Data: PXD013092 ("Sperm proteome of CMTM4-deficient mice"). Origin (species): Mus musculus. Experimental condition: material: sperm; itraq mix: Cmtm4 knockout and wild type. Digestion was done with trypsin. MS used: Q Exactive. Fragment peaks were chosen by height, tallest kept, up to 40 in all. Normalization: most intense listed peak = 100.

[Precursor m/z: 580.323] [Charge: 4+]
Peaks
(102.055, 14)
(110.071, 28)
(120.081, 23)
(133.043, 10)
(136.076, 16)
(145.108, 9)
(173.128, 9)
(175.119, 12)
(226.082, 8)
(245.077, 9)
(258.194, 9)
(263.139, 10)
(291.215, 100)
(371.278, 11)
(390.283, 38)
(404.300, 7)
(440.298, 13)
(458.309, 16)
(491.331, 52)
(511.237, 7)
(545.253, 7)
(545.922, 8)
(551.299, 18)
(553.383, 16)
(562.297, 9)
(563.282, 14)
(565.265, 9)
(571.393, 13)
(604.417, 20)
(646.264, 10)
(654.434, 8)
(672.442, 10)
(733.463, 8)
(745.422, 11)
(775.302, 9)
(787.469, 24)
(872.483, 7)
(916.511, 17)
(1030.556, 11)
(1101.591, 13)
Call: [+144.1021]-LISLTDENALAGNEELTVK[+144.1021] - near certain, 99%
Mods: an iTRAQ 4-plex tag on the N-terminus and an iTRAQ 4-plex tag on K19; Chemical formula: C95[13C]6H172N24[15N]2O35; Calculated monoisotopic mass: 2317.2620 Da; Bond coverage: 14 of 18; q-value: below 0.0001; Source protein: Endoplasmin (Hsp90b1, P08113); Observed mass: 2317.263 Da; Residues whose order the peaks leave open: L10-E14
Peak identities: {"y1": 291.215, "y3": 491.331, "y2": 390.283, "b6": 787.469, "y4": 604.417, "b7": 916.511, "b4-H2O": 553.383, "b3": 458.309, "Imm-E": 102.055, "b4": 571.393, "b3-H2O": 440.298, "b9": 1101.591, "b2": 371.278, "b8": 1030.556, "b5": 672.442, "tag ion": 145.108, "int(DE)": 245.077, "b1": 258.194, "y5": 733.463, "b5-H2O": 654.434}